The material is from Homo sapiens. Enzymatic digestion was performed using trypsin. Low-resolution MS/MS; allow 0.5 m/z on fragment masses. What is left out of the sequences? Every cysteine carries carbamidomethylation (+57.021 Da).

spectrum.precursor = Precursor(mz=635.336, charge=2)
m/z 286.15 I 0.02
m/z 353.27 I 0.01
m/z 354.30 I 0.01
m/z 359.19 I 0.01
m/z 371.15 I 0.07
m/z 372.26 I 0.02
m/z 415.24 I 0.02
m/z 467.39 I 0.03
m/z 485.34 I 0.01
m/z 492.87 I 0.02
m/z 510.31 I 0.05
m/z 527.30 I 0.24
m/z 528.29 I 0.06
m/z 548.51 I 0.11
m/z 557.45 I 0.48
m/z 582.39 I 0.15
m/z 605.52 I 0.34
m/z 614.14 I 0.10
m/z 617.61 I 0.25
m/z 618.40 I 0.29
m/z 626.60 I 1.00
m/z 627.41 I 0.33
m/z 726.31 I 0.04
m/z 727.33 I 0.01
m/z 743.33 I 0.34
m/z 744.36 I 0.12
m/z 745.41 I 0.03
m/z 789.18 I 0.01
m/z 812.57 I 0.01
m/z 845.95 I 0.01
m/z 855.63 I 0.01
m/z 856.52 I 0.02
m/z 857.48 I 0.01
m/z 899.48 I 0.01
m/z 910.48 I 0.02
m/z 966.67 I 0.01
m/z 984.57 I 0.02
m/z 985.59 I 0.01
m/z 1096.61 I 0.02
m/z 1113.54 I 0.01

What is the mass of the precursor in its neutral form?
That works out to 1268.657 Da: (m/z − 1.00728) × 2.

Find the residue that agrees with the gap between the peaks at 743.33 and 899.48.
Measured gap 156.15 versus residue mass 156.10: a match to arginine (R).

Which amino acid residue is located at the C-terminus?
Arginine, i.e. R.

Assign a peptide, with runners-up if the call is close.
REEVNDRPVR
Confidence: 99%

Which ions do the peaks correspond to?
- p-H2O^2+, 626.60
- y9^2+, 557.45
- b6, 743.33
- y4, 527.30
- b6 13C, 744.36
- b9^2+ or y9-H2O^2+, 548.51
- y3, 371.15
- y4 13C, 528.29
- y4-NH3, 510.31
- b6-NH3, 726.31
- y8, 984.57
- y9-NH3, 1096.61
- b3, 415.24
- y3 13C, 372.26
- b2, 286.15
- b7, 899.48
- y8 13C, 985.59
- b6-NH3 13C, 727.33

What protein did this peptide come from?
Protein PRRC2C (PRRC2C, Q9Y520), residues 1002 to 1011.